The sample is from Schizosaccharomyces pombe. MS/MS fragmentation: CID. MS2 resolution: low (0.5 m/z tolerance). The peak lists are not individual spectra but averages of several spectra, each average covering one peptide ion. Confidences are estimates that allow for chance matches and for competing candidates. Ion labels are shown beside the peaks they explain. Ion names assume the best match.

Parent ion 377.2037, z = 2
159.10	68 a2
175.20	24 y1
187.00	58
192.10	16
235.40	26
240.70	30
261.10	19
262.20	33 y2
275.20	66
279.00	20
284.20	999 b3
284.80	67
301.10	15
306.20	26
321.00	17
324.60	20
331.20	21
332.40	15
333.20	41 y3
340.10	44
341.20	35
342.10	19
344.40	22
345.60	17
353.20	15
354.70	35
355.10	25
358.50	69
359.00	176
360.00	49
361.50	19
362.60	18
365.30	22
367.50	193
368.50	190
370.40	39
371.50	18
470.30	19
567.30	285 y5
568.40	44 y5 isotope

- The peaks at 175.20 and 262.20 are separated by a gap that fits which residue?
  The distance between the peaks is 87.00, which fits the residue mass of serine (S), 87.03.

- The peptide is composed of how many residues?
  It has 7 residues.

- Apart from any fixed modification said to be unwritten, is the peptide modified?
  No reportable modification.

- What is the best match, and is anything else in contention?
  SVPHASR, probability 90%

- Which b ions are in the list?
  b3.

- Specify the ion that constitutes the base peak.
  That peak, m/z 284.20, is b3: the first 3 residues (SVP), charge 1+.

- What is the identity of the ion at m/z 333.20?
  At m/z 333.20 the ion is y3, which denotes the last 3 residues (ASR), charge 1+.